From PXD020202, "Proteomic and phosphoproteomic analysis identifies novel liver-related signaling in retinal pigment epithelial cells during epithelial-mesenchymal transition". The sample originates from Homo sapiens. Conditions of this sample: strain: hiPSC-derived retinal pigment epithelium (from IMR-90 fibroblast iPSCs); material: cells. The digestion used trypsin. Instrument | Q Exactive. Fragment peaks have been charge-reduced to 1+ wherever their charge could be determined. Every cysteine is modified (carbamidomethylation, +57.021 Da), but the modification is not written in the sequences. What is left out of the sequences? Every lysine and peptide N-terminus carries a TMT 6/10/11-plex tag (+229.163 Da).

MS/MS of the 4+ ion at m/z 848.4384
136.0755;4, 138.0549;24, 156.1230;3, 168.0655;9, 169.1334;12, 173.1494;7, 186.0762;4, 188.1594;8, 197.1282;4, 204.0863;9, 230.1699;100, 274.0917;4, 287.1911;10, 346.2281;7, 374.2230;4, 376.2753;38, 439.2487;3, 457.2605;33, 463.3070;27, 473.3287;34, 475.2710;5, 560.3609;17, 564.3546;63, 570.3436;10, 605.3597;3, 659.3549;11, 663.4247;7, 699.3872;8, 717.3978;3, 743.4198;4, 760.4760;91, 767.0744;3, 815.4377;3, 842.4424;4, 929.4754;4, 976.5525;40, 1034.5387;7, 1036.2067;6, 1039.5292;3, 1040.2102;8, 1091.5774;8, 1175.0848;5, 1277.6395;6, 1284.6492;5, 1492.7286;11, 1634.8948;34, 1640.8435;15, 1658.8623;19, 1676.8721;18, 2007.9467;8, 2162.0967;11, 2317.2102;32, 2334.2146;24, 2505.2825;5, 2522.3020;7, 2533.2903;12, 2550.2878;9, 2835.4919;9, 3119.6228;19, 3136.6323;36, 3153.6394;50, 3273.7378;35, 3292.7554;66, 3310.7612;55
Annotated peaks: {"376.2753": "y1", "463.3070": "y2", "564.3546": "y3", "663.4247": "y4", "760.4760": "y5", "976.5525": "y7", "1091.5774": "y8", "1277.6395": "y10", "1634.8948": "y11", "287.1911": "b1", "374.2230": "b2", "475.2710": "b3", "717.3978": "b5", "457.2605": "b3-H2O", "570.3436": "b4-H2O", "699.3872": "b5-H2O", "929.4754": "b7-H3PO4", "1658.8623": "b11-H3PO4", "2317.2102": "b15-H3PO4", "2533.2903": "b17-H3PO4", "346.2281": "a2", "169.1334": "int. PV-CO", "197.1282": "int. PV", "659.3549": "int. EDKG", "230.1699": "intact tag"}
Proposed peptide: GSTIET[Phospho]EQKEDKGEDSEPVTSK (almost certain, 98%)
Mods: phosphorylation on T6 | Calculated monoisotopic mass: 3389.7262 Da | Precursor mass error: -0.5 ppm | Bonds covered: 13 of 21 | Source protein: Protein enabled homolog (ENAH, Q8N8S7) | Location: 462-483 | Residues the ladder does not order: I4-E5, T6-D11, G13-E14, S16-E17